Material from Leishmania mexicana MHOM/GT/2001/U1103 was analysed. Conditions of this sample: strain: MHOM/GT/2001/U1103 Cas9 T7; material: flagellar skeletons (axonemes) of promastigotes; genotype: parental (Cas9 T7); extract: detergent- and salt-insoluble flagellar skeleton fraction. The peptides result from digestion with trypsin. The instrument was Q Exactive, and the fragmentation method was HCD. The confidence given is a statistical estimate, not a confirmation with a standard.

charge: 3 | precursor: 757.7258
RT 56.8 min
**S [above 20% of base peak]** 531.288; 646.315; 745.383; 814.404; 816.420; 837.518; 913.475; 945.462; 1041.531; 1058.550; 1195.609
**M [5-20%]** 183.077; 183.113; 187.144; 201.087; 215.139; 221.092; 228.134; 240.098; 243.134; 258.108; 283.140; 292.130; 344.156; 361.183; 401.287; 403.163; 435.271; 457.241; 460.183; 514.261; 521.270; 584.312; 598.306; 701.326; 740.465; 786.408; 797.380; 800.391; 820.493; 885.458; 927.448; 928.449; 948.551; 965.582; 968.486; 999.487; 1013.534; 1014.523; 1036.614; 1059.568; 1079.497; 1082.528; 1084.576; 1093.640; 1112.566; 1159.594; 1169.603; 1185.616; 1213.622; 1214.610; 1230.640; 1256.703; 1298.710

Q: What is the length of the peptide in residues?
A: The peptide has 21 residues.

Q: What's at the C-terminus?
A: R, arginine.

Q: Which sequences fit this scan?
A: INAERTEVQATLEAVDGLGER [99%]

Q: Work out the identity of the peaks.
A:
mz,ion
183.077,internal AE-H2O
187.144,internal TL-CO
201.087,internal AE
215.139,internal TL
228.134,b2
243.134,internal LE
344.156,y3-NH3
361.183,y3
457.241,b8^2
514.261,y5-NH3
521.270,b9^2
531.288,y5
584.312,b5
598.306,b11-H2O^2
646.315,y6
745.383,y7
786.408,a7
797.380,b7-NH3
814.404,b7
816.420,y8
913.475,b8
927.448,y9-H2O
945.462,y9
1013.534,a9
1041.531,b9
1058.550,y10
1084.576,a10
1112.566,b10
1159.594,y11
1185.616,a11
1195.609,b11-H2O
1213.622,b11
1230.640,y12

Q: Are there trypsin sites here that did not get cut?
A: missed=1; after R5.

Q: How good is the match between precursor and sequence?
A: Since the calculated m/z is 757.7240, the error works out to +2.3 ppm.

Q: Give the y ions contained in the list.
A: y3, y5, y6, y7, y8, y9, y10, y11 and y12.